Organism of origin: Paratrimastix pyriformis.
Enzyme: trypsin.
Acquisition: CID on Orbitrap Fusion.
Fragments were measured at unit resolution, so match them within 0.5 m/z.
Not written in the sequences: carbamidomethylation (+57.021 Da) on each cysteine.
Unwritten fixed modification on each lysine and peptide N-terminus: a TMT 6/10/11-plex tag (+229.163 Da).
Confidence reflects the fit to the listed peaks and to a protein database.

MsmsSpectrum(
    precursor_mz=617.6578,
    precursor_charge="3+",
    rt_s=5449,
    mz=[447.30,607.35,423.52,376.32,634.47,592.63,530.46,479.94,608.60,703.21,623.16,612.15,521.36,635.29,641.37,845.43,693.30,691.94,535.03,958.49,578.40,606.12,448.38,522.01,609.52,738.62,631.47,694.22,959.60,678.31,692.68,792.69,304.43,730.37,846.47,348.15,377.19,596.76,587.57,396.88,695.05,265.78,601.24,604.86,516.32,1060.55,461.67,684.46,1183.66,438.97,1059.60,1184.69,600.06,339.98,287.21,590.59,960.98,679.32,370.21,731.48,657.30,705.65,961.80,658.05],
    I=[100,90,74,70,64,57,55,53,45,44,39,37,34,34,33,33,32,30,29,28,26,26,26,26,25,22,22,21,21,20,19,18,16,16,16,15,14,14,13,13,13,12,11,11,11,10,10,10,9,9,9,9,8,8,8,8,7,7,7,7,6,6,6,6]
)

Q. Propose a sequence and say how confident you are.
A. EEIEDITNACAK, probability 99%

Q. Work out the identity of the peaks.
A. 304.43 -> y3++, 339.98 -> y4++, 376.32 -> y1+, 377.19 -> y1+ isotope, 396.88 -> y5++, 447.30 -> y2+, 448.38 -> y2+ isotope, 479.94 -> b6++, 521.36 -> b7-H2O++, 530.46 -> b7++, 578.40 -> b8-H2O++, 587.57 -> b8++, 601.24 -> b3+, 607.35 -> y3+, 623.16 -> b9++, 678.31 -> y4+, 679.32 -> y4+ isotope, 703.21 -> b10++, 730.37 -> b4+, 731.48 -> b4+ isotope, 845.43 -> b5+, 846.47 -> b5+ isotope, 958.49 -> b6+, 959.60 -> b6+ isotope, 1059.60 -> b7+

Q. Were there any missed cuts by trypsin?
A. Count: 0.

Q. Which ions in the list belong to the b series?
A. b3, b4, b5, b6, b7, b8, b9 and b10.

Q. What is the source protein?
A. Dynein heavy chain 8 (PAPYR_5947, A0ABQ8ULL9), residues 1006 to 1017.

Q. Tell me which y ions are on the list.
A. y1, y2, y3, y4 and y5.